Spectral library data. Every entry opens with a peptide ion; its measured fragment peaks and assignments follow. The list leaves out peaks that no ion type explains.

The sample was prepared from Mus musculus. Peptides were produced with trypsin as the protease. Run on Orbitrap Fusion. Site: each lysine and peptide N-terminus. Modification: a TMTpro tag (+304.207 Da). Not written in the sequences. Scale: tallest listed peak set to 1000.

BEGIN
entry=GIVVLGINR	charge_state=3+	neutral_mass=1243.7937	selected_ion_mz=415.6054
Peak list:
112.087 = 25 [immonium R-NH3]
143.118 = 162 [internal LG-CO]
158.093 = 84 [y1-NH3]
171.113 = 85 [internal LG]
175.119 = 279 [y1]
185.165 = 48 [internal IV-CO]
213.161 = 21 [internal IV]
228.135 = 23 [internal IN]
270.182 = 34 [internal VLG]
272.136 = 284 [y2-NH3]
285.156 = 25 [internal GIN]
289.163 = 65 [y2]
334.242 = 41 [a1]
362.237 = 688 [b1]
385.221 = 22 [y3-NH3]
402.247 = 65 [y3]
442.242 = 87 [y4-NH3]
447.326 = 424 [a2]
459.269 = 585 [y4]
475.321 = 1000 [b2]
546.394 = 107 [a3]
555.327 = 36 [y5-NH3]
572.353 = 431 [y5]
574.390 = 638 [b3]
645.466 = 30 [a4]
671.421 = 136 [y6]
673.459 = 101 [b4]
END
Confidence: high, 99%

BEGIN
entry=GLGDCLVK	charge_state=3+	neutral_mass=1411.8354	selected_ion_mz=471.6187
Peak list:
173.056 = 68 [internal GD]
305.216 = 56 [cleaved tag]
362.237 = 239 [b1]
447.327 = 63 [a2]
451.322 = 1000 [y1]
475.321 = 198 [b2]
532.343 = 213 [b3]
550.390 = 414 [y2]
647.370 = 801 [b4]
722.385 = 149 [a5]
750.380 = 668 [b5]
835.470 = 116 [a6]
863.465 = 81 [b6]
END
Confidence: high, 99%

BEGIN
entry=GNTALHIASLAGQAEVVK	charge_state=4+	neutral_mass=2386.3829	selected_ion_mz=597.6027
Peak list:
110.071 = 336 [immonium H]
305.215 = 215 [cleaved tag]
449.759 = 576 [b6++]
451.322 = 1000 [y1]
506.300 = 328 [b7++]
541.819 = 772 [b8++]
550.390 = 729 [y2]
576.330 = 863 [b9-H2O++]
585.335 = 897 [b9++]
632.873 = 519 [b10-H2O++]
648.362 = 245 [b4]
677.397 = 309 [b11++]
705.905 = 319 [b12++]
761.450 = 637 [b5]
END
Confidence: high, 99%